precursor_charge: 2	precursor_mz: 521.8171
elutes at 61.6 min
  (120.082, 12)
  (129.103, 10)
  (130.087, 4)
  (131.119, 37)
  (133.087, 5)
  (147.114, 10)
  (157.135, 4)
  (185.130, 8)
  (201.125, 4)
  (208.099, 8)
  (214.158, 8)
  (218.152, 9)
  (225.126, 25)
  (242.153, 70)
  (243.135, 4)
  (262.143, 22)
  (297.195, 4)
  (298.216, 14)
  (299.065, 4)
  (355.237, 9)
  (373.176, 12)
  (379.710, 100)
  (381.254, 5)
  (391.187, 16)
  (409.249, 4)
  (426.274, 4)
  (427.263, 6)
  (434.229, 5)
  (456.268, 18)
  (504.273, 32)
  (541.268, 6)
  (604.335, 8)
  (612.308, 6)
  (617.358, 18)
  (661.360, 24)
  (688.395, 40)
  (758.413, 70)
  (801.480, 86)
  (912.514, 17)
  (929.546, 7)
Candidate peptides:
  LQLAILEDK - 99%
Calculated monoisotopic mass: 1041.6070 Da; Matched intensity: 59%; Observed mass: 1041.620 Da
Matched peaks:
- y1-H2O, 129.103
- y1-NH3, 130.087
- y1, 147.114
- internal LA-CO, 157.135
- internal LA, 185.130
- a2, 214.158
- b2-NH3, 225.126
- b2, 242.153
- internal LE, 243.135
- y2, 262.143
- internal LAI, 298.216
- b3, 355.237
- y3-H2O, 373.176
- y3, 391.187
- b4-NH3, 409.249
- b4, 426.274
- internal AILE, 427.263
- y8-H2O^2, 456.268
- y4, 504.273
- y5, 617.358
- y6, 688.395
- y7, 801.480
- y8-NH3, 912.514
- y8, 929.546

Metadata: The proteins had been digested by trypsin. Which instrument and fragmentation? Orbitrap Fusion and HCD.